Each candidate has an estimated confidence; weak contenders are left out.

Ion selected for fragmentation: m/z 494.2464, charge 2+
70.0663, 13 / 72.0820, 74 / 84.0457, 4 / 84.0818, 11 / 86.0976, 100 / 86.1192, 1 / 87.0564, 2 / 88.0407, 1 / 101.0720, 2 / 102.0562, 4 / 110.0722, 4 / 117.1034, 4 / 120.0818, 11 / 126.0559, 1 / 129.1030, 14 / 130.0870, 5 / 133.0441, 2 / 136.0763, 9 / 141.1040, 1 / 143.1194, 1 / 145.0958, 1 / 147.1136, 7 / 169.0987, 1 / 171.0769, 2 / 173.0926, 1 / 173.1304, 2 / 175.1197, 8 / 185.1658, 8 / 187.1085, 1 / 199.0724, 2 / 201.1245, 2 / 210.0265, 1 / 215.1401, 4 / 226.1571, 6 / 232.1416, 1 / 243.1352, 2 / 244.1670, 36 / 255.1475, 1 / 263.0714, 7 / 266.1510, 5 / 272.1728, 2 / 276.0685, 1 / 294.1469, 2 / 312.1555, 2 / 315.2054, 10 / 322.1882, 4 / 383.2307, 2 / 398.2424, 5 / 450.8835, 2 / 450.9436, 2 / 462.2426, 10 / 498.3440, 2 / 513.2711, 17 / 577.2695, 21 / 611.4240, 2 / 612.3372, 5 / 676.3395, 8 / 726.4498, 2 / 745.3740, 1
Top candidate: (-17.03)-QSLVDM(+15.99)APK
Match probability: 0.99
PTMs: cyclisation to pyroglutamate on the N-terminus and oxidation on M6
Monoisotopic mass: 986.4743 Da
Explained intensity: 79%
Bond coverage: 7 of 8
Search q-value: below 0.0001
Protein match: DNA-directed RNA polymerases I, II, and III subunit RPABC1 (POLR2E, P19388)
Taxon: Homo sapiens
Order not fixed by the main ion series: Q1-S2
What each peak is: imm. P at 70.0663 | imm. V at 72.0820 | a1 at 84.0457 | imm. K-NH3 at 84.0818 | imm. L/I at 86.0976 | imm. D at 88.0407 | imm. Q at 101.0720 | y1-H2O at 129.1030 | y1-NH3 at 130.0870 | internal AP-CO at 141.1040 | y1 at 147.1136 | internal AP at 169.0987 | a2 at 171.0769 | internal SL-CO at 173.1304 | b2 at 199.0724 | internal SL at 201.1245 | y2-H2O at 226.1571 | y2 at 244.1670 | internal DM(+15.99) at 263.0714 | b3-H2O at 294.1469 | b3 at 312.1555 | y3 at 315.2054 | y4-CH4SO at 398.2424 | y4 at 462.2426 | y5-CH4SO at 513.2711 | y5 at 577.2695 | y6-CH4SO at 612.3372 | y6 at 676.3395

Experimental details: Species of origin: Homo sapiens. The sample: strain: Flp-In T-REx HEK293; material: cell lysate; genotype: stable expression of EGFP-CALCOCO1; treatment: bait: EGFP-CALCOCO1; extract: GFP immunoprecipitate. Digestion of the proteins employed trypsin. Spectra were recorded on Q Exactive using HCD fragmentation.